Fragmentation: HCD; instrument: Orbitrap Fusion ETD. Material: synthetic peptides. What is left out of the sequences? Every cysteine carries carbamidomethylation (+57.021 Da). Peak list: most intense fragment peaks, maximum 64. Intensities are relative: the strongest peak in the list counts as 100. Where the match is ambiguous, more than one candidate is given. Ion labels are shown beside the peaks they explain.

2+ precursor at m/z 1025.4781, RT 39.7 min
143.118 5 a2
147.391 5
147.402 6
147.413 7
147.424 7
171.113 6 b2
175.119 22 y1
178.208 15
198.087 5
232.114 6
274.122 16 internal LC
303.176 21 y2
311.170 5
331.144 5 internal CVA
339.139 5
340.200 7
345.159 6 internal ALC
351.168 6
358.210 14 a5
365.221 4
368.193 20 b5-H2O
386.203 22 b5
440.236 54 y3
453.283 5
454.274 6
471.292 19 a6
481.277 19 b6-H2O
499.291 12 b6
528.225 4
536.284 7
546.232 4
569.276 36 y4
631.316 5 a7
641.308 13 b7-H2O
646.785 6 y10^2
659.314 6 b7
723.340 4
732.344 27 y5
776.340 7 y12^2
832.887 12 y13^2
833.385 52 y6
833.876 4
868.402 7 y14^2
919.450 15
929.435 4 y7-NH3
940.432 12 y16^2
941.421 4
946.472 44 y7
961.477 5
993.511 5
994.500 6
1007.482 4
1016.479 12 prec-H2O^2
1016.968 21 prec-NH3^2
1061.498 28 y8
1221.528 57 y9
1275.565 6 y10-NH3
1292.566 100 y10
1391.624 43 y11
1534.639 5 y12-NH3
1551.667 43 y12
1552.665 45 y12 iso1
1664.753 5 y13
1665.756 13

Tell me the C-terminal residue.
The residue is arginine (R).

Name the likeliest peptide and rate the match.
  GLGSALCVACDLTYEHQR | 99%

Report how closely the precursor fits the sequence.
Using the theoretical m/z of 1025.4777, one obtains an error of +0.4 ppm.

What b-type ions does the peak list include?
b2, b5, b6 and b7.

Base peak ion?
The ion at m/z 1292.566 is y10, corresponding to the last 10 residues (ACDLTYEHQR), charge 1+.

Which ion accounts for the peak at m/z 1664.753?
Ion y13 is the peak at m/z 1664.753: the last 13 residues (LCVACDLTYEHQR), charge 1+.